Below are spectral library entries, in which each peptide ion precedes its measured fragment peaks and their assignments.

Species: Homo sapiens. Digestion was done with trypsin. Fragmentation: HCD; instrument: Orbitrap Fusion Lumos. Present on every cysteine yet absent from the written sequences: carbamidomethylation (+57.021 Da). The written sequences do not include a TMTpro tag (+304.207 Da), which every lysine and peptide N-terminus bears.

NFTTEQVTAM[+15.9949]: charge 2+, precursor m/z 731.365
'166.053','100' <y1>
'1025.522','97' <b6>
'897.464','73' <b5>
'237.090','58' <y2>
'667.374','52' <b3>
'768.421','45' <b4>
'1124.589','30' <b7>
'366.704','27'
'338.138','26' <y3>
'375.709','26'
'566.326','25' <b2>
'173.092','22' <y2-CH4SO>
'750.411','22' <b4-H2O>
'440.231','21'
'178.405','17'
'419.258','17' <b1>
'914.491','14'
'997.527','14' <a6>
'178.412','12'
'1225.638','11' <b8>
'699.424','11'
'240.098','10' <int EQ-H2O>
'495.255','9'
'869.469','9' <a5>
'311.172','8'
'231.098','8' <int TE>
'879.453','8' <b5-H2O>
'431.226','8'
'1207.627','7' <b8-H2O>
'1096.595','7' <a7>
'359.156','6' <int TEQ>
'258.109','6' <int EQ>
'649.364','6' <b3-H2O>
'183.113','6' <int VT-H2O>
'325.186','5'
'294.145','5'
'613.323','5'
'538.331','5' <a2>
'149.027','5'
'449.236','5'
'1007.511','4' <b6-H2O>
'312.156','4'
'439.739','4'
'437.207','4' <y4>
'145.097','4'
'724.396','4'
'740.427','4' <a4>
'213.087','4' <int TE-H2O>
'623.348','4'
'1080.597','4'
'504.260','4'
'138.055','3'
'293.161','3'
'1181.621','3'
'639.379','3' <a3>
'975.506','3'
'423.188','3'
'274.140','3' <y3-CH4SO>
'353.696','3'
'201.123','3' <int VT>
'334.191','3'
'1236.701','3'
'211.108','3'
'1278.664','3' <b9-H2O>
Est. probability: 0.99

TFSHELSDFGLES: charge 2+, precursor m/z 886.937
'453.736','100'
'611.307','100' <b8++>
'713.352','69' <b10++>
'510.278','40' <b6++>
'389.214','29'
'906.464','24' <b5>
'640.363','23' <b3>
'602.302','23' <b8-H2O++>
'178.411','20'
'670.844','18'
'777.422','17' <b4>
'553.794','17' <b7++>
'684.841','16' <b9++>
'439.738','15'
'544.789','14' <b7-H2O++>
'178.404','13'
'704.347','11' <b10-H2O++>
'375.217','10'
'1221.607','9' <b8>
'1019.548','9' <b6>
'217.082','8' <y2-H2O>
'380.209','8'
'110.071','7' <imm(H)>
'553.331','7' <b2>
'749.427','6' <a4>
'878.469','6' <a5>
'496.281','5'
'755.896','5'
'769.894','5' <b11++>
'520.240','5'
'243.134','5' <int EL>
'406.262','4' <b1>
'320.124','4' <int DFG>
'699.355','4'
'444.730','4'
'675.836','4' <b9-H2O++>
'407.156','4' <int SDFG>
'622.352','4' <b3-H2O>
'1425.697','3' <b10>
'661.839','3'
'143.118','3' <int GL-CO>
'759.412','3' <b4-H2O>
'834.415','3' <b12++>
'215.139','3' <int EL-CO>
'539.797','3'
'690.349','2'
'447.224','2' <int FGLE>
'593.297','2'
'1106.580','2' <b7>
'612.368','2' <a3>
'318.181','2' <int FGL>
'991.552','2' <a6>
'453.234','2'
'649.283','2' <y6-H2O>
'1088.569','2' <b7-H2O>
'120.081','2' <imm(F)>
'610.805','2'
'582.252','2'
'492.245','2'
'389.145','2'
'501.273','2' <b6-H2O++>
'487.275','2'
'171.113','2' <int GL>
'508.342','2'
Est. probability: 0.99